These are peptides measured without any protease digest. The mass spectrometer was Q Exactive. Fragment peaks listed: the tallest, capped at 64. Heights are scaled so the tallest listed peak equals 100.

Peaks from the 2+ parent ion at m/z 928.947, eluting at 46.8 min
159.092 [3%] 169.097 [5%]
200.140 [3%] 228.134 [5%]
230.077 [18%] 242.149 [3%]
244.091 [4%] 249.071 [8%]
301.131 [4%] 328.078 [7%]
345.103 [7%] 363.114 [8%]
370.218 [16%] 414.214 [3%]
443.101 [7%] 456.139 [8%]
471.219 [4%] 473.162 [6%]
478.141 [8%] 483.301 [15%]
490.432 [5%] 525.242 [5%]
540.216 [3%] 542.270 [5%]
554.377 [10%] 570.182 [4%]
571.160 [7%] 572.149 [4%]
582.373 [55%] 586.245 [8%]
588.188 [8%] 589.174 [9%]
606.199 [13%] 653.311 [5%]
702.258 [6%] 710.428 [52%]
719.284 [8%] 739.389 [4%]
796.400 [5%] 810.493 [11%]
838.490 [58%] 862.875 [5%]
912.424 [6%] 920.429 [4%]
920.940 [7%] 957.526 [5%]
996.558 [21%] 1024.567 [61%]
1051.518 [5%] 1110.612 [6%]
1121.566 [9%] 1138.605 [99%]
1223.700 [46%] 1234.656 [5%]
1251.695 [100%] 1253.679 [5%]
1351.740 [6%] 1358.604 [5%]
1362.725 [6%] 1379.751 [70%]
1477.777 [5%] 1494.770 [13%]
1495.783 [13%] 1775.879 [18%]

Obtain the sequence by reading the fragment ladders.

The precursor appears at m/z 928.947 with charge 2+; its neutral mass is 1855.879 Da.

y series (read from the C-terminus; start 19.018, water plus a proton):
y2 249.071: +230.053 = possibly D + D
y3 363.114: +114.043 = N
y4 478.141: +115.027 = D
y5 606.199: +128.058 = Q
y6 719.284: +113.085 = L/I
From the end of the y ladder to the whole peptide (MH+): 1137.60 = a stretch that the mass alone does not identify

b ions, from the N-terminus, starting at a proton (1.007):
b ion 370.218: +369.211 = a stretch that the mass alone does not identify
b ion 483.301: +113.083 = L/I
b ion 582.373: +99.072 = V
b ion 710.428: +128.055 = Q
b ion 838.490: +128.062 = Q
b ion 1024.567: +186.077 = W
b ion 1138.605: +114.038 = N
b ion 1251.695: +113.090 = L/I
b ion 1379.751: +128.056 = Q
b ion 1494.770: +115.019 = D
From the end of the b ladder to the whole peptide (MH+, less water): 344.11 = a stretch that the mass alone does not identify

Reading, N- to C-terminus: <gap 369.211>LVQQWNLQDN<gap 230.053> (unresolved stretches are given as masses). Mass does not tell L from I, so L stands for either.

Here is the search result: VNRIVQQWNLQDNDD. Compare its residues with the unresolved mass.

Gap 369.211 -> VNR (369.212)
Gap 230.053 -> DD (230.054)
The peptide's calculated mass is 1855.881 Da.

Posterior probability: 99%
Annotation: 249.071 y2 | 363.114 y3 | 478.141 y4 | 606.199 y5 | 719.284 y6 | 370.218 b3 | 483.301 b4 | 582.373 b5 | 710.428 b6 | 838.490 b7 | 1024.567 b8 | 1138.605 b9 | 1251.695 b10 | 1379.751 b11 | 1494.770 b12 | 345.103 y3-H2O | 588.188 y5-H2O | 589.174 y5-NH3 | 702.258 y6-NH3 | 1234.656 b10-NH3 | 1362.725 b11-NH3 | 796.400 b13-NH3^2 | 554.377 a5 | 810.493 a7 | 1110.612 a9 | 1223.700 a10 | 920.429 parent-NH3^2 | 200.140 internal-VQ-CO | 228.134 internal-VQ | 230.077 internal-DN | 242.149 internal-LQ | 244.091 internal-QD | 301.131 internal-WN | 414.214 internal-WNL | 471.219 internal-NLQD | 473.162 internal-QDND | 542.270 internal-VQQW | 159.092 imm W | 1495.783 b12 M+1